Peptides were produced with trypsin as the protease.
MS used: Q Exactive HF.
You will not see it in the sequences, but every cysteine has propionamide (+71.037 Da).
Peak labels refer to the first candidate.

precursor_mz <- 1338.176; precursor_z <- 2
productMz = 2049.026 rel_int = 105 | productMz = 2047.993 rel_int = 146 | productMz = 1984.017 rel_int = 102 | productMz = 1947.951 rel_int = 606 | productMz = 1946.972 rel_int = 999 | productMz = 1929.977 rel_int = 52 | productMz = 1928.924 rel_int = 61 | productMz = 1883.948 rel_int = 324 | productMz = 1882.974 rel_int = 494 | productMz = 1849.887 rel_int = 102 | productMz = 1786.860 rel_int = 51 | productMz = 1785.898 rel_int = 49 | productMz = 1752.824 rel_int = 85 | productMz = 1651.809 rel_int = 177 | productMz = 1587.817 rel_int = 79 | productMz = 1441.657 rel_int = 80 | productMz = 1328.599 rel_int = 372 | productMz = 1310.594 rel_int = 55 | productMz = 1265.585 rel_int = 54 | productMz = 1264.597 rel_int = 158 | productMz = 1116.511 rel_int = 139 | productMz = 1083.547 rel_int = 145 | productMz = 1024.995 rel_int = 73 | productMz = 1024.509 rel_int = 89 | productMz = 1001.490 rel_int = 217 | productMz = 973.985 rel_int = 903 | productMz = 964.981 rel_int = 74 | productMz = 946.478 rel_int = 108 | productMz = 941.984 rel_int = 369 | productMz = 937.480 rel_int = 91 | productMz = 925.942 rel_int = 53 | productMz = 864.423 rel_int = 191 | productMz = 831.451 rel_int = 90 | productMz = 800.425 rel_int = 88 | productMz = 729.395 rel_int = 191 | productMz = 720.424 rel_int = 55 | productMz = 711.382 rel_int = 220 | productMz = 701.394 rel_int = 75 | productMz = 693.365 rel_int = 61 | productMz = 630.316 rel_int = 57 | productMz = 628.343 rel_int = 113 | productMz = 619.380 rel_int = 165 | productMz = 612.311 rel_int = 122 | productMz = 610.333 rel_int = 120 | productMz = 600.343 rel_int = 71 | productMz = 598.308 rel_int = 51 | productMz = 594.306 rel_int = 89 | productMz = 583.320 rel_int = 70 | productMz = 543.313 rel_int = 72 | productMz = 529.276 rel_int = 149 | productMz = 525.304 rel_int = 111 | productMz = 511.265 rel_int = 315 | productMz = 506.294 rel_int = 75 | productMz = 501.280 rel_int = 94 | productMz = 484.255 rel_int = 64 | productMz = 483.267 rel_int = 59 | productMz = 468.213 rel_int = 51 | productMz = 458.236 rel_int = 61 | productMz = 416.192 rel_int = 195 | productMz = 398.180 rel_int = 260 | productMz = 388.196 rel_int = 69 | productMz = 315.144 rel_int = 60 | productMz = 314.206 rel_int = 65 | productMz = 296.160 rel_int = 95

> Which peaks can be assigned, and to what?
468.213 → y4
864.423 → y7
1001.490 → y8
1116.511 → y9
1328.599 → y11
1441.657 → y12
1651.809 → y14
1849.887 → y16
1946.972 → y17
973.985 → y17^2+
2047.993 → y18
1024.509 → y18^2+
315.144 → b3
416.192 → b4
529.276 → b5
628.343 → b6
729.395 → b7
800.425 → y7-64
937.480 → y8-64
1264.597 → y11-64
1310.594 → y11-18
1587.817 → y14-64
1882.974 → y17-64
1928.924 → y17-18
1929.977 → y17-17
941.984 → y17-64^2+
964.981 → y17-18^2+
1984.017 → y18-64
398.180 → b4-18
511.265 → b5-18
610.333 → b6-18
711.382 → b7-18
388.196 → a4
501.280 → a5
701.394 → a7
296.160 → int(TPP)
314.206 → int(TIV)
458.236 → int(GWTI)
506.294 → int(PPTPI)
619.380 → int(PPTPII)

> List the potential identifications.
AGWTIVTPPTPIIPDDHPLWM[Oxidation]SSK (prob. 99%)

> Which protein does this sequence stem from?
Glycine amidinotransferase, mitochondrial (GATM, Q2HJ74), residues 333 to 356; number of other genes with the same peptide: 1.